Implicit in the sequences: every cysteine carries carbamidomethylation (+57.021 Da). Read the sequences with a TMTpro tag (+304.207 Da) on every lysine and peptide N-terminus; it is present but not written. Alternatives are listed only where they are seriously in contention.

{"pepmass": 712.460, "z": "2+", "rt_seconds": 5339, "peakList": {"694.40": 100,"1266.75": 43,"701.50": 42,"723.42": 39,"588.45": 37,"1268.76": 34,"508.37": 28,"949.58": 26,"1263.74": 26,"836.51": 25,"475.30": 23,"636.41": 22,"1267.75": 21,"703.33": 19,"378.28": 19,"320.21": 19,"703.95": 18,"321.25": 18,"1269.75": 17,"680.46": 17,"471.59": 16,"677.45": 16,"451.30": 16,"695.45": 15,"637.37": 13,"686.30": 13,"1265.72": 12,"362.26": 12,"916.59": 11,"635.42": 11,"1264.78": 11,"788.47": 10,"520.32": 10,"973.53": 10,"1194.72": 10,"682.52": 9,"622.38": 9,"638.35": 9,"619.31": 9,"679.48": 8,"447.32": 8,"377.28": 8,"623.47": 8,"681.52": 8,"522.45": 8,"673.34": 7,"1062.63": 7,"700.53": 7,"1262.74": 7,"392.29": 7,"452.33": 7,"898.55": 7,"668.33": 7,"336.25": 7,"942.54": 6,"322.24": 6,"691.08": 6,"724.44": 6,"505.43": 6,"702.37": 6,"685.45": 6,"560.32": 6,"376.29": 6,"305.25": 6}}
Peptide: GILISQGK 99%
Modifications: only the fixed ones
Elemental formula: C52[13C]14H116N12[15N]4O17
Calculated monoisotopic mass: 1422.9055 Da
Explained intensity: 38%
Backbone bonds with an ion: 7 of 7
From protein: E3 ubiquitin-protein ligase HERC2 (HERC2, O95714)
Position in protein: 4389-4396
Taxon: Homo sapiens
Observed mass: 1422.905 Da
Stretches of unproven order: none
Annotation: 362.26 [b1+], 447.32 [a2+], 451.30 [y1+], 475.30 [b2+], 508.37 [y2+], 560.32 [a3+], 588.45 [b3+], 619.31 [y3-NH3+], 636.41 [y3+], 701.50 [b4+], 702.37 [b4+ M+1], 703.33 [prec-H2O++], 723.42 [y4+], 724.44 [y4+ M+1], 788.47 [b5+], 836.51 [y5+], 898.55 [b6-H2O+], 916.59 [b6+], 949.58 [y6+], 973.53 [b7+], 1062.63 [y7+]

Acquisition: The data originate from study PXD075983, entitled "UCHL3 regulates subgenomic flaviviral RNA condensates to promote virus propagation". The sample analysed here came from Homo sapiens. Sample details: strain: HEK293; material: streptavidin pulldown of cell lysate; extract: biotinylated proteins (BASU proximity labelling, streptavidin enrichment); mixed conditions: ZIKV sfRNA-BoxB or control RNA motif, Zika virus or mock infection. Digestion: trypsin. The peptide ions were fragmented by CID; the mass spectrometer was Q Exactive HF. Fragment m/z values are accurate only to about 0.5.